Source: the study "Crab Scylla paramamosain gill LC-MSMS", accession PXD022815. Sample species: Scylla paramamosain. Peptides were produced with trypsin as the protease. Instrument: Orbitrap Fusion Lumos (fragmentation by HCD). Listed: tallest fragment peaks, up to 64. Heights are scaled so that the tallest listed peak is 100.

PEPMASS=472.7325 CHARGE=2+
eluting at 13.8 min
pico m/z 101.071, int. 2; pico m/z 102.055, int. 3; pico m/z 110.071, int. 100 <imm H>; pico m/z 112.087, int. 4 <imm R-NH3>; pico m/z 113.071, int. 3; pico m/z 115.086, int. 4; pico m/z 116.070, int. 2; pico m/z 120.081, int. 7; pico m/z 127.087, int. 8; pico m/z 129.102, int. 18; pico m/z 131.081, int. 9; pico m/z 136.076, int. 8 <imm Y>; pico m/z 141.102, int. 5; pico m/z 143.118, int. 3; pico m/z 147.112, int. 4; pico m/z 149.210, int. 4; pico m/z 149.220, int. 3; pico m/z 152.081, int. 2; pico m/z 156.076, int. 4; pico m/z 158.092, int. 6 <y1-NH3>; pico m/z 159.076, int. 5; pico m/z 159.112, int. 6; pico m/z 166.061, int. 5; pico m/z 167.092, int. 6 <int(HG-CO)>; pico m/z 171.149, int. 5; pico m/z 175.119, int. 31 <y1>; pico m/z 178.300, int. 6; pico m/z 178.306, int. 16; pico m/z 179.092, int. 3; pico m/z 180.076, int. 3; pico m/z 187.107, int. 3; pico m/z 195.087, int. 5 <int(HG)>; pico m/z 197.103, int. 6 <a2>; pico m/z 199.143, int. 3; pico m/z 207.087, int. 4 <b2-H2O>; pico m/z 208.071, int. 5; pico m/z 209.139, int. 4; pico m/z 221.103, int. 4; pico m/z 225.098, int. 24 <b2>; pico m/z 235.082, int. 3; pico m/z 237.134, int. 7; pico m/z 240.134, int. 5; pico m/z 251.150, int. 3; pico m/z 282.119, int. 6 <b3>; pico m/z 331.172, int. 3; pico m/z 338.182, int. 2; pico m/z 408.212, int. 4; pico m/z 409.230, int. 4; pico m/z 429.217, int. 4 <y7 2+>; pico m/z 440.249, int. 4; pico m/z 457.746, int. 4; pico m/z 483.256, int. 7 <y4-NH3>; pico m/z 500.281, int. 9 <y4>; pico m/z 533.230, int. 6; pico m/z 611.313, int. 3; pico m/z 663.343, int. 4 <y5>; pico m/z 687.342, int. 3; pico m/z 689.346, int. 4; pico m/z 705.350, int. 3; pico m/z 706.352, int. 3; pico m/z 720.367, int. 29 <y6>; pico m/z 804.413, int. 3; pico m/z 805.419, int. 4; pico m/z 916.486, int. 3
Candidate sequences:
1. SHGYPLDR: 99%
Mods: none
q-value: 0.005
Organism: Scylla paramamosain
Measured neutral mass: 943.450 Da
Order not fixed by the main ion series: P5-D7